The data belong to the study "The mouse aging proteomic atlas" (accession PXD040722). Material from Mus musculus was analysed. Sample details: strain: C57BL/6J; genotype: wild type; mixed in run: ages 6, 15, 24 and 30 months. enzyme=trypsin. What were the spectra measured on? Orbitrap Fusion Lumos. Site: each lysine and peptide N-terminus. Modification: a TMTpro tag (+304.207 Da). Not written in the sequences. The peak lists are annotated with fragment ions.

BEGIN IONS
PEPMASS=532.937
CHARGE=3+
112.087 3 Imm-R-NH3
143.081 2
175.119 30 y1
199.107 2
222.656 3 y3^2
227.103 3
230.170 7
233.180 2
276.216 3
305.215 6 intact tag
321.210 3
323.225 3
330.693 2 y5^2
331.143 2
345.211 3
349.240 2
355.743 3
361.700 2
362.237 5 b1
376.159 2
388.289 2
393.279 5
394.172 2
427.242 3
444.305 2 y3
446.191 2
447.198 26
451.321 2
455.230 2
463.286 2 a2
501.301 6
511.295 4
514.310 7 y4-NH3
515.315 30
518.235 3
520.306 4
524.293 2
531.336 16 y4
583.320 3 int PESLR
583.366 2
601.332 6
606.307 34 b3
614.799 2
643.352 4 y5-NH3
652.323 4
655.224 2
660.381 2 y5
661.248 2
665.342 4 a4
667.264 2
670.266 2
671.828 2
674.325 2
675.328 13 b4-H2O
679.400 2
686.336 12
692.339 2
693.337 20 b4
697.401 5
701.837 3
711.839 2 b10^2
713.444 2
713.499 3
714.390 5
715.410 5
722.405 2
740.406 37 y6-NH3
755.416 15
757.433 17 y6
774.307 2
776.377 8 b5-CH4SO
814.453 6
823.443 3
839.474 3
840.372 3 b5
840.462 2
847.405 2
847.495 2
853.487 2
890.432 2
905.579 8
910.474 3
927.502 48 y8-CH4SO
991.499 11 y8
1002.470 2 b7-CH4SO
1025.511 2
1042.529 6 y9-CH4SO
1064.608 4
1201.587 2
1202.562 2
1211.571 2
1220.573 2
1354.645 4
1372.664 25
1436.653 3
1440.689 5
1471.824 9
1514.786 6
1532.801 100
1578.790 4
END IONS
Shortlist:
* GEDSM[Oxidation]PESLRR (99%)
Modified residues: oxidation on M5 | Calculated mass: 1595.7898 Da | Intensity explained: 41% | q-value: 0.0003 | Source protein: UDP-glucose 4-epimerase (Gale, Q8R059) | Location: 40-50 | Precursor neutral mass: 1595.789 Da